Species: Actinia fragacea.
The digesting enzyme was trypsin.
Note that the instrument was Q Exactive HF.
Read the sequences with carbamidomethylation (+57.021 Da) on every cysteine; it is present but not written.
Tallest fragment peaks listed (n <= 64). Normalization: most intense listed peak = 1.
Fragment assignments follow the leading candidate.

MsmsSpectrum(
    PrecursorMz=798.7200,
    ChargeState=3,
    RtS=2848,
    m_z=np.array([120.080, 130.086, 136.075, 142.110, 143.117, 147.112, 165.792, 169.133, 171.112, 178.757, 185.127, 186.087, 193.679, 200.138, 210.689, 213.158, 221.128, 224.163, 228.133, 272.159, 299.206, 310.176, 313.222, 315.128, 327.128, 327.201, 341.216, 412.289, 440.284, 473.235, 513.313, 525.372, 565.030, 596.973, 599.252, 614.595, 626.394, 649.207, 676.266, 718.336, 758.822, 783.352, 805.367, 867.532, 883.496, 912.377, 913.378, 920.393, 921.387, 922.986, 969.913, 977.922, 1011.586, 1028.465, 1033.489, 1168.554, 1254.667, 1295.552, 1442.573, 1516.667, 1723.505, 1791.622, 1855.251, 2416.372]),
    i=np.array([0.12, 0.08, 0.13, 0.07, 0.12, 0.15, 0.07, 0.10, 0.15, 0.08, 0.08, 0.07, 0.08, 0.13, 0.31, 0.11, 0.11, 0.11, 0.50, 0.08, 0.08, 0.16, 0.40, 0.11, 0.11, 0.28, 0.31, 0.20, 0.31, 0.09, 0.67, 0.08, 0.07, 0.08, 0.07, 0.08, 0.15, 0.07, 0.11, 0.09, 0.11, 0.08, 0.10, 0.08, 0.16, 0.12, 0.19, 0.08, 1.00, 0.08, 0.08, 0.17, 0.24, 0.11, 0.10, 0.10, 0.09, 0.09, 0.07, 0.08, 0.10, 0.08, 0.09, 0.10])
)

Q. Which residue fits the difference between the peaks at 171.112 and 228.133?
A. It works out to 57.021, which fits glycine (G) (residue mass 57.021).

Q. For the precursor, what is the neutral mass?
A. 2393.138 Da, i.e. (m/z − 1.00728) × 3.

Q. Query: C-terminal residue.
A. Lysine, K.

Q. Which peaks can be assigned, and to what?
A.
147.112,y1 +K
310.176,y2 +Y
473.235,y3 +Y
718.336,y6 +SGT
805.367,y7 +S
920.393,y8 +D
921.387,y16²⁺
977.922,y17²⁺ +I
171.112,b2 +LG
228.133,b3 +G
341.216,b4 +I
440.284,b5 +V
130.086,y1-NH3
912.377,y16-H2O²⁺
143.117,a2
200.138,a3
313.222,a4
412.289,a5
327.128,internal-PND
327.201,internal-GGIV
136.075,imm. Y

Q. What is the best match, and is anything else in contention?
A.
1) LGGIVIPNDGQCHLDSSGTYYK: 99%

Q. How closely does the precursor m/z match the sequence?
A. Since the calculated m/z is 798.7180, the error works out to +2.5 ppm.

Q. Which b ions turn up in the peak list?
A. b2, b3, b4 and b5.